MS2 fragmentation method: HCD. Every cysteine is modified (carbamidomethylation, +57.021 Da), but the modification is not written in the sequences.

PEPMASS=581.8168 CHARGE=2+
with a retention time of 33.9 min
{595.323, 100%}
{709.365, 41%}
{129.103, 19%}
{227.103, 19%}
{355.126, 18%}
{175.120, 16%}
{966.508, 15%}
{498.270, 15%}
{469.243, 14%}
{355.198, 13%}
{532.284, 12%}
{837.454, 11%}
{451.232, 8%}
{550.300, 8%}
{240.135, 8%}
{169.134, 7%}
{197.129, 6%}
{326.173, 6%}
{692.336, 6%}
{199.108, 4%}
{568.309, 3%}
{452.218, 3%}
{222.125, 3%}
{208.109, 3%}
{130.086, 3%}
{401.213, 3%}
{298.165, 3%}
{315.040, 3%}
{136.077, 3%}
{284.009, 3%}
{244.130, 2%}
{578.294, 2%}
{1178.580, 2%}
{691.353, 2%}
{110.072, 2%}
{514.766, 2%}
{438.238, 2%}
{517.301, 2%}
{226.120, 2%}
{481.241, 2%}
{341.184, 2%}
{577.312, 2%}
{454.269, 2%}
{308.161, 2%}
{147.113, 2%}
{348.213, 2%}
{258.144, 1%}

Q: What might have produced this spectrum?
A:
1. VPEKNPPPER | 99%

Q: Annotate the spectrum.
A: [(169.134, "a2"), (175.120, "y1"), (197.129, "b2"), (199.108, "int. PE-CO"), (227.103, "int. PE"), (240.135, "int. EK-H2O"), (258.144, "int. EK"), (298.165, "y5 2+"), (308.161, "b3-H2O"), (326.173, "b3"), (355.198, "int. PEK"), (401.213, "y3"), (454.269, "b4"), (469.243, "int. PEKN"), (481.241, "y4-NH3"), (498.270, "y4"), (532.284, "y9 2+"), (550.300, "b5-H2O"), (568.309, "b5"), (577.312, "y5-H2O"), (578.294, "y5-NH3"), (595.323, "y5"), (691.353, "y6-H2O"), (692.336, "y6-NH3"), (709.365, "y6"), (837.454, "y7"), (966.508, "y8")]

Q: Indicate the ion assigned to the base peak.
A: The ion y5 gives the peak at m/z 595.323; it corresponds to the last 5 residues (PPPER), charge 1+.

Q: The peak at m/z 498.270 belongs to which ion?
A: m/z 498.270, ion y4, the last 4 residues (PPER), charge 1+.